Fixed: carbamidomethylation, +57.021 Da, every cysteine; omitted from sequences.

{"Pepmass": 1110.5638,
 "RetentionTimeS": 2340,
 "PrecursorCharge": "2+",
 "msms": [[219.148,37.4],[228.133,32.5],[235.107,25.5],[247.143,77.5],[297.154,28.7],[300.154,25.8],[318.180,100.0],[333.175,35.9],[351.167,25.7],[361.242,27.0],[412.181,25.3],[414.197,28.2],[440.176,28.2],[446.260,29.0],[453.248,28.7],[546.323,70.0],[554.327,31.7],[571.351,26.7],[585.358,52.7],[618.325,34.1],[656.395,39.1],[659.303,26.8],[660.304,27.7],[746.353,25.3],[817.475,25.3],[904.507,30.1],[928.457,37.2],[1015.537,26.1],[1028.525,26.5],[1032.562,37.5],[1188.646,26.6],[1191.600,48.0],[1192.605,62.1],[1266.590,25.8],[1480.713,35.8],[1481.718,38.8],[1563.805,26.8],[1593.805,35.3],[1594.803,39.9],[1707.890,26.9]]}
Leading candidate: FVAYIGAYM(ox)GVQSSAIGQITK
Est. probability: 0.90
Mods: oxidation on M9 | Theoretical neutral mass: 2219.1296 Da | Mass error: -7.5 ppm | Share of listed intensity explained: 36% | Species: Flavobacterium johnsoniae
Assigned peaks: b3 318.180 | b2 247.143 | y5 546.323 | y14-NH3 1481.718 | y10 1032.562 | a2 219.148 | y9 904.507 | y3 361.242 | y12 1188.646 | y20-NH3^2 1028.525 | y10-NH3 1015.537 | y8 817.475
Likely also present: DAINVILSKEETYGDISPVR (2+, m/z 1110.07): b3 300.154 | b4 414.197 | y5 571.351 | y13 1480.713 | y14 1593.805

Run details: Organism of origin: Flavobacterium johnsoniae UW101. Cleaved with trypsin. Run on Orbitrap Fusion Lumos.